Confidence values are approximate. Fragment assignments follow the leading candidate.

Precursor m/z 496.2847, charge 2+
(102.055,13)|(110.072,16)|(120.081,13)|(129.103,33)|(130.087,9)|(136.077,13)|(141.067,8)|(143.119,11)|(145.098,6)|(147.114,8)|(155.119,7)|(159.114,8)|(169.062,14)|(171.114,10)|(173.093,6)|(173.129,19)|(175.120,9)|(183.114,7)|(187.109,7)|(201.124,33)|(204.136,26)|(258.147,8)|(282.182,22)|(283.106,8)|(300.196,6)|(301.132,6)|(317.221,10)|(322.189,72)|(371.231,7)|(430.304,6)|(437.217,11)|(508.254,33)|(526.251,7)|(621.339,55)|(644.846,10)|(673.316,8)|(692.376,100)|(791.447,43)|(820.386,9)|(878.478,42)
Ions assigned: 175.120 -> y1, 322.189 -> y2, 437.217 -> y3, 508.254 -> y4, 621.339 -> y5, 692.376 -> y6, 791.447 -> y7, 878.478 -> y8, 201.124 -> b2, 300.196 -> b3, 371.231 -> b4, 183.114 -> b2-H2O, 282.182 -> b3-H2O, 173.129 -> a2, 143.119 -> internal VA-CO, 159.114 -> internal SV-CO, 171.114 -> internal VA, 187.109 -> internal SV, 258.147 -> internal SVA, 120.081 -> imm(F)
Assignment: LSVALADFR [99%]
Modified residues: none; Formula: C45H74N12O13; Mass error: +5.1 ppm; Backbone bonds with an ion: 8 of 8; Observed mass: 990.555 Da

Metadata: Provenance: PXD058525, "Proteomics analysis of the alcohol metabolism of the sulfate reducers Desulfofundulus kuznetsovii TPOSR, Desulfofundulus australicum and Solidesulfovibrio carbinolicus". Recorded for this sample: material: cells; genotype: wild type; treatment: electron donor: methanol; dose: 20 mM; medium: sulfate basal medium with cobalt and vitamin B12; time: mid-exponential phase. Digestion was done with trypsin. How were the spectra acquired? On Orbitrap Exploris 480, using HCD.